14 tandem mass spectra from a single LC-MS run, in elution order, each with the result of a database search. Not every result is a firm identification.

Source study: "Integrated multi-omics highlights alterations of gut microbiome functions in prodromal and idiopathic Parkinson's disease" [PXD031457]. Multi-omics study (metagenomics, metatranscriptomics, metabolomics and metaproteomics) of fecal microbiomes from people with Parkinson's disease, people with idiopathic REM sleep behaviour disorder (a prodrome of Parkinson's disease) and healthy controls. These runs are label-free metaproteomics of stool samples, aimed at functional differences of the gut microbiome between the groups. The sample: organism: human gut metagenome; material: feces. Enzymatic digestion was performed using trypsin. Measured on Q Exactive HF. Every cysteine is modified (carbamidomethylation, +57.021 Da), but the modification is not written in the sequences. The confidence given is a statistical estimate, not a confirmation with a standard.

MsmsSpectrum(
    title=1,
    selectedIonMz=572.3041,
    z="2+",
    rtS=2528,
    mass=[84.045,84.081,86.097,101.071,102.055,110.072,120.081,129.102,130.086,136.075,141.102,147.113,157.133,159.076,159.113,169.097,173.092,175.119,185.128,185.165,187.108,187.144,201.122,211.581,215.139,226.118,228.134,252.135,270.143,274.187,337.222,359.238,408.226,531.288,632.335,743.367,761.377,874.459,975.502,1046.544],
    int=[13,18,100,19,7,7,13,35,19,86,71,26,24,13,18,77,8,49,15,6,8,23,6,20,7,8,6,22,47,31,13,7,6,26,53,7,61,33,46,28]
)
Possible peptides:
  PATLETGAEVR, probability 99%
Mods: none
Mass error: +0.4 ppm
Backbone bonds with an ion: 8 of 10
Measured neutral mass: 1142.594 Da
Interpreted peaks:
- 84.05: immonium E-H2O
- 86.10: immonium L/I
- 102.06: immonium E
- 141.10: a2+
- 159.08: internal TG
- 169.10: b2+
- 173.09: internal AT
- 175.12: y1+
- 187.14: internal TL-CO
- 215.14: internal TL
- 252.14: b3-H2O+
- 270.14: b3+
- 274.19: y2+
- 531.29: y5+
- 632.34: y6+
- 743.37: y7-H2O+
- 761.38: y7+
- 874.46: y8+
- 975.50: y9+
- 1046.54: y10+

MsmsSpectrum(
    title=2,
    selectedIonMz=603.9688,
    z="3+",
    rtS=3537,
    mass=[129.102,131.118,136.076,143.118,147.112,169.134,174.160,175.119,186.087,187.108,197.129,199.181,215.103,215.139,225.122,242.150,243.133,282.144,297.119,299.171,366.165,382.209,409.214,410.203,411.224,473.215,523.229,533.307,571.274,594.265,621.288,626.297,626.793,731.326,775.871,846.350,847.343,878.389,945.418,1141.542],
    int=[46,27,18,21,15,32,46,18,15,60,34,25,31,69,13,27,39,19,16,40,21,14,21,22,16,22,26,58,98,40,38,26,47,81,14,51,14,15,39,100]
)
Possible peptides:
  LQQGLQ[Deamidated]PVVDHATCSR, probability 60%
  LQQ[Deamidated]GLQPVVDHATCSR, probability 20%
  LQ[Deamidated]QGLQPVVDHATCSR, probability 15%
Localization is not certain.
Measured neutral mass: 1808.885 Da
Interpreted peaks for the first candidate:
- 169.13: internal PV-CO
- 175.12: y1+
- 186.09: internal QG
- 187.11: internal VD-CO
- 197.13: internal PV
- 215.10: internal VD
- 215.14: internal LQ[Deamidated]-CO
- 225.12: b2-NH3+
- 242.15: b2+
- 243.13: internal LQ[Deamidated]
- 299.17: internal QGL
- 366.17: y6++
- 409.21: b4-H2O+
- 410.20: b4-NH3+
- 411.22: internal PVVD
- 473.22: y8++
- 523.23: y4+
- 571.27: y10++
- 594.27: y5+
- 626.79: y11-H2O++
- 731.33: y6+
- 775.87: y14-H2O++
- 846.35: y7+
- 847.34: y7+ isotope
- 945.42: y8+
- 1141.54: y10+

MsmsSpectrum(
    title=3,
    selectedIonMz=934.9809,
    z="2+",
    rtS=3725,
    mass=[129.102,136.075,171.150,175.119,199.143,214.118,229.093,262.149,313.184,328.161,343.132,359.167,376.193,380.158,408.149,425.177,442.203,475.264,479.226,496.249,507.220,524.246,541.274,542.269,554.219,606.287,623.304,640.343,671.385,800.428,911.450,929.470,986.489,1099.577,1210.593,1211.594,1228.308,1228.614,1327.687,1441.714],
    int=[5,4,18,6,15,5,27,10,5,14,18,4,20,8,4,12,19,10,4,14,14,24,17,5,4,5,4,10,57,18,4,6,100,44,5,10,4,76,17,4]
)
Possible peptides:
  VVNNNVEIGEEPVVNSR at M+1, probability 99%
Mods: none
Backbone bonds with an ion: 14 of 16
Measured neutral mass: 1867.947 Da (M+1 peak)
Interpreted peaks:
- 171.15: a2+
- 175.12: y1+
- 199.14: b2+
- 214.12: internal VN
- 229.09: internal NN
- 262.15: y2+
- 313.18: b3+
- 328.16: internal VNN
- 343.13: internal NNN
- 359.17: y3-NH3+
- 376.19: y3+
- 442.20: internal VNNN
- 475.26: y4+
- 524.25: b5-NH3+
- 541.27: b5+
- 542.27: b5+ isotope
- 640.34: b6+
- 671.39: y6+
- 800.43: y7+
- 911.45: y8-H2O+
- 929.47: y8+
- 986.49: y9+
- 1099.58: y10+
- 1210.59: y11-H2O+
- 1211.59: y11-NH3+
- 1228.61: y11+
- 1327.69: y12+
- 1441.71: y13+

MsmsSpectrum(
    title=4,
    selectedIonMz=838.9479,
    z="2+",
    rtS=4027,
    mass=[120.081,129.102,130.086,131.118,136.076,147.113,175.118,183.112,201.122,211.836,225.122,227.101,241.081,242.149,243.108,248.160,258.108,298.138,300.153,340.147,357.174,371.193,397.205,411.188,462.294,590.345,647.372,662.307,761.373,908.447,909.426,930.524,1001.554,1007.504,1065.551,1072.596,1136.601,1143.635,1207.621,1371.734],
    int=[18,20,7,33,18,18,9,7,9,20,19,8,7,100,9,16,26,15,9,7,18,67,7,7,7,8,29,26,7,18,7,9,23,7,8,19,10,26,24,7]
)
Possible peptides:
  LQEVASATMVGGATLTK, probability 50%
  LQEVAAATM[Oxidation]VGGATLTK, probability 40%
Another sequence also explains some of the peaks.
Measured neutral mass: 1675.881 Da
Interpreted peaks for the first candidate:
- 129.10: y1-H2O+
- 130.09: y1-NH3+
- 147.11: y1+
- 225.12: b2-NH3+
- 242.15: b2+
- 248.16: y2+
- 258.11: internal QE
- 300.15: internal EVA
- 357.17: internal QEV
- 371.19: b3+
- 462.29: y4+
- 590.35: y6+
- 647.37: y7+
- 1136.60: y12+

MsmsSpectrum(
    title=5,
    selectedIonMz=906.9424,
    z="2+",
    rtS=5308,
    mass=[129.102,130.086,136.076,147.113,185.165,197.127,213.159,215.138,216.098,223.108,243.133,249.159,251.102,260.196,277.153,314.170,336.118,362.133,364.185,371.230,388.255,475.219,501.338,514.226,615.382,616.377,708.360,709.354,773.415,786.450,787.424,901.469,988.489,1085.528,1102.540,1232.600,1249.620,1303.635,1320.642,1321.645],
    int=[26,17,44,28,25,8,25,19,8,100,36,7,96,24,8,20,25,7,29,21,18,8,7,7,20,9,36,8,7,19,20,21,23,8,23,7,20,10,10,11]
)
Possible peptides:
  SYLEAFNSN[Deamidated]GNNLQLK, probability 70%
  SYLEAFNSNGN[Deamidated]NLQLK, probability 20%
  SYLEAFNSNGNN[Deamidated]LQLK, probability 5%
Localization is not certain.
Measured neutral mass: 1811.870 Da
Interpreted peaks for the first candidate:
- 129.10: y1-H2O+
- 130.09: y1-NH3+
- 136.08: immonium Y
- 147.11: y1+
- 215.14: internal LE-CO
- 223.11: a2+
- 243.13: internal LE
- 249.16: internal YL-CO
- 251.10: b2+
- 260.20: y2+
- 277.15: internal YL
- 314.17: internal LEA
- 364.19: b3+
- 371.23: y3-NH3+
- 388.26: y3+
- 475.22: b4-H2O+
- 501.34: y4+
- 615.38: y5+
- 616.38: y5+ isotope
- 786.45: y7+
- 901.47: y8+
- 1085.53: y10-NH3+
- 1102.54: y10+
- 1232.60: y11-NH3+
- 1249.62: y11+
- 1303.64: y12-NH3+
- 1320.64: y12+
- 1321.65: y12+ isotope

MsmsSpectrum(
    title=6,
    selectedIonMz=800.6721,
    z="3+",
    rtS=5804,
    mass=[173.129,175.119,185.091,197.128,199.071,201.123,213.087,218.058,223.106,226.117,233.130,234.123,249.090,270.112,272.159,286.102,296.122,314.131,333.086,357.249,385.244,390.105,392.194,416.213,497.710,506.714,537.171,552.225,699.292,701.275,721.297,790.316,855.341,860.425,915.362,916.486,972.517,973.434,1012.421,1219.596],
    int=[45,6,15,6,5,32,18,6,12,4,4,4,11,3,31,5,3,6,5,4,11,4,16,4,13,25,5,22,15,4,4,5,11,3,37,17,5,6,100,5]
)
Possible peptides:
  TVALFGCGDSESYPDTFCGGMK at M+1, probability 90%
Mods: only the fixed ones
Backbone bonds with an ion: 8 of 21
Measured neutral mass: 2398.994 Da (M+1 peak)
Interpreted peaks:
- 173.13: a2+
- 185.09: internal PD-CO
- 201.12: b2+
- 213.09: internal PD
- 218.06: internal GC
- 272.16: b3+
- 296.12: internal PDT-H2O
- 314.13: internal PDT
- 333.09: internal CGD
- 357.25: a4+
- 385.24: b4+
- 390.11: internal GCGD
- 392.19: y4+
- 497.71: y9-H2O++
- 506.71: y9++
- 552.23: y5+
- 699.29: y6+
- 915.36: y8+
- 1012.42: y9+

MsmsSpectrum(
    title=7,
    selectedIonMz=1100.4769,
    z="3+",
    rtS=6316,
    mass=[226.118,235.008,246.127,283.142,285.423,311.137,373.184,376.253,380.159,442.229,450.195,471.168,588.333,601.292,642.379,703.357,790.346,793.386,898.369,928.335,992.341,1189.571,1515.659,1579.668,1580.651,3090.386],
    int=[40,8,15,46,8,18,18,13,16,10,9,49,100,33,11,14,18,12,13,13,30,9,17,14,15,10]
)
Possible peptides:
  YFCLENAPQFLDGYPNDGSCM[Oxidation]VDPDTKK at M+2, probability 80%
  YFCLENAPQFLDGYP[Oxidation]NDGSCMVDPDTKK at M+2, probability 5%
  anything else, probability 15%
Localization is not certain.
Measured neutral mass: 3298.409 Da (M+2 peak)
Interpreted peaks for the first candidate:
- 226.12: internal PQ
- 283.14: a2+
- 311.14: b2+
- 373.18: internal PQF
- 376.25: y3+
- 442.23: internal PDTK
- 471.17: b3+
- 588.33: y5+
- 601.29: internal PQFLD
- 703.36: y6+
- 790.35: y14++
- 898.37: b7+
- 1515.66: y14-CH4SO+
- 1579.67: y14+
- 1580.65: y14+ isotope

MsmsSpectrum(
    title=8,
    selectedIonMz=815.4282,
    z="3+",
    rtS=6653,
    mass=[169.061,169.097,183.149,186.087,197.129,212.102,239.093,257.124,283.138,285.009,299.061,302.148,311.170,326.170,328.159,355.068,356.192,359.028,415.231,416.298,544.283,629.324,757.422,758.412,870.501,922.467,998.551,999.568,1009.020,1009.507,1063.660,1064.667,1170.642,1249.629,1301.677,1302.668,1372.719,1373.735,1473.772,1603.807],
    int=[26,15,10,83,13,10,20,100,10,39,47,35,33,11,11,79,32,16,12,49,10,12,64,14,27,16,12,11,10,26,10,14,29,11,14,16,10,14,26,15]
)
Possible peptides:
  ANAVAPGFIETAMTAQLPEDIRK at M+1, probability 99%
Mods: none
Backbone bonds with an ion: 12 of 22
Measured neutral mass: 2443.263 Da (M+1 peak)
Interpreted peaks:
- 169.06: b2-NH3+
- 169.10: internal AP
- 186.09: b2+
- 257.12: b3+
- 302.15: internal PGF
- 356.19: b4+
- 415.23: internal PGFI
- 416.30: y3+
- 544.28: internal PGFIE
- 757.42: y6+
- 870.50: y7+
- 998.55: y8+
- 999.57: y8+ isotope
- 1009.02: y18++
- 1009.51: y18++ isotope
- 1170.64: y10+
- 1301.68: y11+
- 1302.67: y11+ isotope
- 1372.72: y12+
- 1373.74: y12+ isotope
- 1473.77: y13+

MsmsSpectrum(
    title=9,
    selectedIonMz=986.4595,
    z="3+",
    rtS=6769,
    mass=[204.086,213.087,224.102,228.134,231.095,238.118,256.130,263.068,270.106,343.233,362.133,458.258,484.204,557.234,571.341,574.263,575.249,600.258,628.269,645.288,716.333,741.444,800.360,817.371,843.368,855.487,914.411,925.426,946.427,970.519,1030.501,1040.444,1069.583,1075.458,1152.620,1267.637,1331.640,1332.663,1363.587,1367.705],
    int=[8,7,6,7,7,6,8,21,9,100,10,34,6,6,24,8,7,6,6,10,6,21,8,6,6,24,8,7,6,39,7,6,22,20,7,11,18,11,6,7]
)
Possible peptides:
  ESAPGTGFNAATEEYVDM[Oxidation]VDNGILDPVK at M+2, probability 90%
Mods: oxidation on M18
Backbone bonds with an ion: 9 of 27
Measured neutral mass: 2956.357 Da (M+2 peak)
Interpreted peaks:
- 213.09: internal DP
- 231.10: internal TE
- 238.12: internal SAP-H2O
- 256.13: internal SAP
- 263.07: internal DM[Oxidation]
- 270.11: b3-H2O+
- 343.23: y3+
- 362.13: internal VDM[Oxidation]
- 458.26: y4+
- 571.34: y5+
- 574.26: internal PGTGFN
- 600.26: b7+
- 741.44: y7+
- 855.49: y8+
- 970.52: y9+
- 1069.58: y10+
- 1152.62: y11-CH4SO+
- 1267.64: y12-CH4SO+
- 1331.64: y12+
- 1332.66: y12+ isotope

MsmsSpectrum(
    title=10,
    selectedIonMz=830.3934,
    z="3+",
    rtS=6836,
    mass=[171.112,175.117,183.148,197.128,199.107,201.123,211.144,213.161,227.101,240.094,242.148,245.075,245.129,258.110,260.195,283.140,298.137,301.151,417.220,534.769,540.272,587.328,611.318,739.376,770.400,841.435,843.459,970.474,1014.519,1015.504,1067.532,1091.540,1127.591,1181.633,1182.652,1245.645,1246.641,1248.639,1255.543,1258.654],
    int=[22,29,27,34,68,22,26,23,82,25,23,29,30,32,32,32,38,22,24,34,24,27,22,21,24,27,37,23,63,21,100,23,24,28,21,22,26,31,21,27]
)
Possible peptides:
  TPMPIAQM[Oxidation]EQEFPEAYAEFLK at M+3, probability 90%
Mods: oxidation on M8
Backbone bonds with an ion: 9 of 20
Measured neutral mass: 2488.158 Da (M+3 peak)
Interpreted peaks:
- 171.11: a2+
- 199.11: b2+
- 260.20: y2+
- 298.14: internal PEA
- 540.27: b5+
- 611.32: b6+
- 739.38: b7+
- 770.40: y6+
- 841.44: y7+
- 970.47: y8+
- 1067.53: y9+
- 1255.54: b11-NH3+

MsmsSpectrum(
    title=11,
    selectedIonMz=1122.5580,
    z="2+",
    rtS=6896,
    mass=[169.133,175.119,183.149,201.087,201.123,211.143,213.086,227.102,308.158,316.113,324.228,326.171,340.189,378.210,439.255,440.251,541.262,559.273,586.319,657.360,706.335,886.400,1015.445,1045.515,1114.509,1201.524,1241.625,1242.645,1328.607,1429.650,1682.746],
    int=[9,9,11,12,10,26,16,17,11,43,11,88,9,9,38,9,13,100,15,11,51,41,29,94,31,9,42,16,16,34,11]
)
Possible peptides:
  DPIIFACANPVPEIFPDEAK at M+1, probability 90%
Mods: only the fixed ones
Backbone bonds with an ion: 9 of 19
Measured neutral mass: 2243.101 Da (M+1 peak)
Interpreted peaks:
- 183.15: internal PI-CO
- 201.09: internal EA
- 201.12: y2-NH3+
- 211.14: internal PI
- 213.09: b2+
- 227.10: internal PE
- 308.16: b3-H2O+
- 316.11: internal DEA
- 324.23: internal PII
- 326.17: b3+
- 340.19: internal PEI
- 439.26: b4+
- 440.25: b4+ isotope
- 541.26: y5-H2O+
- 559.27: y5+
- 586.32: b5+
- 657.36: b6+
- 706.34: y6+
- 1045.52: y9+
- 1241.63: y11+
- 1242.65: y11+ isotope

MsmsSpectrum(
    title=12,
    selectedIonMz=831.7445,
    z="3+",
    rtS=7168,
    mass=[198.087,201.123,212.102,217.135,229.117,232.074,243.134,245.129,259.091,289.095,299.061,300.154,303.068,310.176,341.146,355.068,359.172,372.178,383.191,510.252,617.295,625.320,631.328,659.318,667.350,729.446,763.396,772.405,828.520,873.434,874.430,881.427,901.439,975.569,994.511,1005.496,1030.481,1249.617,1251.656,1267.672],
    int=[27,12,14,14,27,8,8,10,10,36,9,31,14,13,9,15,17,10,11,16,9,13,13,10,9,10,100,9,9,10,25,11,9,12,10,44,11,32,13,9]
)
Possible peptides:
  ACGISGLLEEVNPFNQPGVEAYK at M+1, probability 99%
Mods: only the fixed ones
Backbone bonds with an ion: 11 of 22
Measured neutral mass: 2492.212 Da (M+1 peak)
Interpreted peaks:
- 201.12: internal IS
- 212.10: internal NP
- 217.14: internal PF-CO
- 229.12: internal EV
- 232.07: b2+
- 243.13: internal LE
- 245.13: internal PF
- 259.09: internal EE
- 289.10: b3+
- 300.15: internal VEA
- 310.18: y2+
- 359.17: internal NPF
- 372.18: internal LEE
- 383.19: internal PGVE
- 510.25: y4+
- 617.30: internal PGVEAY
- 625.32: y11++
- 631.33: a7+
- 659.32: b7+
- 763.40: y7+
- 772.41: b8+
- 873.43: y8-H2O+
- 874.43: y8-NH3+
- 901.44: b9+
- 1005.50: y9+
- 1030.48: b10+
- 1249.62: y11+

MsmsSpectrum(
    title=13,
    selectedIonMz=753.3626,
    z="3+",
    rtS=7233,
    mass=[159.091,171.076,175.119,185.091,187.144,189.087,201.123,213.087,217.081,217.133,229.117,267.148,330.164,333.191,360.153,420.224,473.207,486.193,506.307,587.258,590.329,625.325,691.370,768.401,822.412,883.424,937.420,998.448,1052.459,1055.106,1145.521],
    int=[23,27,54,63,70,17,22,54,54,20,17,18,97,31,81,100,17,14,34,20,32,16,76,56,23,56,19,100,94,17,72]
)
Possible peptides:
  TDLLEQAGYTIDDMTGISWK at M+1, probability 99%
Mods: none
Backbone bonds with an ion: 10 of 19
Measured neutral mass: 2257.066 Da (M+1 peak)
Interpreted peaks:
- 159.09: immonium W
- 189.09: a2+
- 201.12: internal IS
- 217.08: b2+
- 229.12: internal DL
- 267.15: y4++
- 330.16: b3+
- 333.19: y2+
- 420.22: y3+
- 590.33: y5+
- 691.37: y6+
- 822.41: y7+
- 937.42: y8+
- 1052.46: y9+

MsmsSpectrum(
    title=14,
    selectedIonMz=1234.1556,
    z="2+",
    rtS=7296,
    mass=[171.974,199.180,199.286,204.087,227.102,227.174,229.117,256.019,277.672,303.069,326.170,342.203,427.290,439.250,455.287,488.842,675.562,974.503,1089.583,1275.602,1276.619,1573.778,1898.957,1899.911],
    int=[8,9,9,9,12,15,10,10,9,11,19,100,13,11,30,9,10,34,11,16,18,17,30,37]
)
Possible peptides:
  ILDILPEVLNAGEDAGVLTEEGAK at M+1, probability 90%
Mods: none
Backbone bonds with an ion: 7 of 23
Measured neutral mass: 2466.297 Da (M+1 peak)
Interpreted peaks:
- 199.18: a2+
- 227.10: internal PE
- 227.17: b2+
- 229.12: internal LD
- 326.17: internal PEV
- 342.20: b3+
- 427.29: a4+
- 439.25: internal DILP
- 455.29: b4+
- 974.50: y10+
- 1275.60: y13+
- 1276.62: y13+ isotope
- 1573.78: y16+
- 1898.96: y19+